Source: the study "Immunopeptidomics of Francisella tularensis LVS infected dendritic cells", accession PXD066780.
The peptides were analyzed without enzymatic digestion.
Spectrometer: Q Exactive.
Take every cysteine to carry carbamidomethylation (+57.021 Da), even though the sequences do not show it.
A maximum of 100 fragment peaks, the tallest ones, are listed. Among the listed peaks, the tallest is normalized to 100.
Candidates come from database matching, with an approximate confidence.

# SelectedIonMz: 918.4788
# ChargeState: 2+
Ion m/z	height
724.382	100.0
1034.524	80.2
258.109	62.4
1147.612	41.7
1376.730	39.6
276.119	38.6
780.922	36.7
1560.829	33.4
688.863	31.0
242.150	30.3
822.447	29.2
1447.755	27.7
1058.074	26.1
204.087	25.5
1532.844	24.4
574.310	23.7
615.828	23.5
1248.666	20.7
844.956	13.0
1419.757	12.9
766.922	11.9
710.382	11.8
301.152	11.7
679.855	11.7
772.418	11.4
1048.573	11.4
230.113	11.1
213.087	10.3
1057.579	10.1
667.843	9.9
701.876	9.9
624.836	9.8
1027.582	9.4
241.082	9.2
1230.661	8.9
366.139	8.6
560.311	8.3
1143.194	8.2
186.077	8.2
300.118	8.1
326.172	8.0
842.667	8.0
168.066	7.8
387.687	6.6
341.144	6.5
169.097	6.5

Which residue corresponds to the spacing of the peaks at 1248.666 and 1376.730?
The spacing of 128.064 matches glutamine (Q), whose residue mass is 128.059.

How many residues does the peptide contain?
16 residues long.

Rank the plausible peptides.
  LKRSYSSPDITQALQE [99%]

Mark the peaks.
213.087 = int(PD) | 230.113 = int(TQ) | 242.150 = int(LQ) | 258.109 = y(2)-H2O | 276.119 = y(2) | 300.118 = int(SPD) | 301.152 = int(TQA) | 326.172 = int(PDI) | 574.310 = b(10) 2+ | 615.828 = b(11)-H2O 2+ | 624.836 = b(11) 2+ | 679.855 = b(12)-H2O 2+ | 688.863 = b(12) 2+ | 724.382 = b(13) 2+ | 772.418 = b(14)-NH3 2+ | 780.922 = b(14) 2+ | 822.447 = b(7) | 844.956 = b(15) 2+ | 1034.524 = b(9) | 1147.612 = b(10) | 1248.666 = b(11) | 1376.730 = b(12) | 1419.757 = a(13) | 1447.755 = b(13) | 1532.844 = a(14) | 1560.829 = b(14)

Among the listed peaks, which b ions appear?
b7, b9, b10, b11, b12, b13, b14 and b15.

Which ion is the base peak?
The ion b(13) 2+ gives the peak at m/z 724.382; it corresponds to the first 13 residues (LKRSYSSPDITQA), charge 2+.